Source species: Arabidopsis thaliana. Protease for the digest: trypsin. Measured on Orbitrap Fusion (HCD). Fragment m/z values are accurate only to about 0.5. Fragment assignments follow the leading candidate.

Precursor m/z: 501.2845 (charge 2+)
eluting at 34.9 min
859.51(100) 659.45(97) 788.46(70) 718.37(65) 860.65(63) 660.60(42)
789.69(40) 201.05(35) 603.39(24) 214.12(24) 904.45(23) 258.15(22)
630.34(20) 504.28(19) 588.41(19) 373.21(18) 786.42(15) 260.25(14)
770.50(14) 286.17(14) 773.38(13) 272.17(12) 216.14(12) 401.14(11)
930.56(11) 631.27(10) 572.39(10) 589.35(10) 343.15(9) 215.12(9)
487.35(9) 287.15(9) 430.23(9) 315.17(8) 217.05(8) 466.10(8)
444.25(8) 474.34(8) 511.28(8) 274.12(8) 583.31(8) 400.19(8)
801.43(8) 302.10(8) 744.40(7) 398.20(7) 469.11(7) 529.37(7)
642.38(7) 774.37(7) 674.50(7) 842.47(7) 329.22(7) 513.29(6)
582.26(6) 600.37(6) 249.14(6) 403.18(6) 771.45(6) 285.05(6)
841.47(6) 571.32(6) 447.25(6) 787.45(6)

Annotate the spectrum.
y2: 260.25
y3: 373.21
y4: 474.34
y5: 588.41
y6: 659.45
y7: 788.46
y8: 859.51
y8^2: 430.23
y9: 930.56
b3: 214.12
b4: 343.15
y5-17: 571.32
y6-17: 642.38
y7-18: 770.50
y8-18: 841.47
y8-17: 842.47
b6-17: 511.28
a4: 315.17
y5+i: 589.35
y6+i: 660.60
y8+i: 860.65

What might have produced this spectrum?
AAAEANTLLK
Est. probability: 99%
Alternatives: none in contention

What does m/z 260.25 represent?
mz=260.25; ion=y2; description=the last 2 residues (LK), charge 1+

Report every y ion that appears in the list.
y2, y3, y4, y5, y6, y7, y8 and y9.

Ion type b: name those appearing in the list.
b3 and b4.